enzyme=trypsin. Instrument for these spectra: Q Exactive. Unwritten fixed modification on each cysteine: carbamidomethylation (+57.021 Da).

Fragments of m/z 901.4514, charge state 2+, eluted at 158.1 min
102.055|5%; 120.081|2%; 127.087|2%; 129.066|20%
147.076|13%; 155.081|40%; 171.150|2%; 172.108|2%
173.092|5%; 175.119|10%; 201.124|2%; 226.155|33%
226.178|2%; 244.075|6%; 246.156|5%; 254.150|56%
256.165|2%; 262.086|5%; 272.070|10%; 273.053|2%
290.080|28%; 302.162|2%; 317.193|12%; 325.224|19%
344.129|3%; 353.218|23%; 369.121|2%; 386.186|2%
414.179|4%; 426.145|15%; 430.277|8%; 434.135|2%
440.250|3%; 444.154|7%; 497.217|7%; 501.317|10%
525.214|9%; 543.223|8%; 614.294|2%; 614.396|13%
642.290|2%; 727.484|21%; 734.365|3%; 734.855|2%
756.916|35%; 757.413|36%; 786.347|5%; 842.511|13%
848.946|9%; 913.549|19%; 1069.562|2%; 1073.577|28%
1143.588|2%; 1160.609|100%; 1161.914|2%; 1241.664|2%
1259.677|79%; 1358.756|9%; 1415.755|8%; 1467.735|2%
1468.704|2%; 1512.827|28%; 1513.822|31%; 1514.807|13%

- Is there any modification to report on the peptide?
  None to report.

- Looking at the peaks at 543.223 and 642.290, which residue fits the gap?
  Spacing 99.067 -> valine (V), residue mass 99.068.

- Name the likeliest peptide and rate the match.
  ECPGVVSCADILALAAR
Est. probability: 99%
Other contenders: none close

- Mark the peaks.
  y11 at 1160.61 | y12 at 1259.68 | int PGV at 254.15 | int PG at 155.08 | y15²⁺ isotope at 757.41 | y15²⁺ at 756.92 | y15 isotope at 1513.82 | y15 at 1512.83 | b2 at 290.08 | y10 at 1073.58 | int PGVV at 353.22 | y7 at 727.48 | y9 at 913.55 | b4-H2O at 426.15 | y8 at 842.51 | y6 at 614.40 | y3 at 317.19 | y5 at 501.32 | b2-H2O at 272.07 | y1 at 175.12 | y13 at 1358.76 | b5-H2O at 525.21 | y14 at 1415.76 | b5 at 543.22 | y4 at 430.28 | b4 at 444.15 | a2 at 262.09 | a1 at 102.06 | y2 at 246.16 | int CPGV at 414.18 | int PGVVS at 440.25 | y12-H2O at 1241.66 | b3-H2O at 369.12 | b6 at 642.29 | a6 at 614.29 | int PG-CO at 127.09 | int SCAD at 434.14 | y11-NH3 at 1143.59 | int GVV at 256.17

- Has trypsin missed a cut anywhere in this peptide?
  Zero.

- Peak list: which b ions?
  b2, b4, b5 and b6.

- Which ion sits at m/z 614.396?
  The ion y6 accounts for m/z 614.396: the last 6 residues (LALAAR), charge 1+.

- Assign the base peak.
  The ion observed at m/z 1160.609 is y11. It represents the last 11 residues (SCADILALAAR), charge 1+.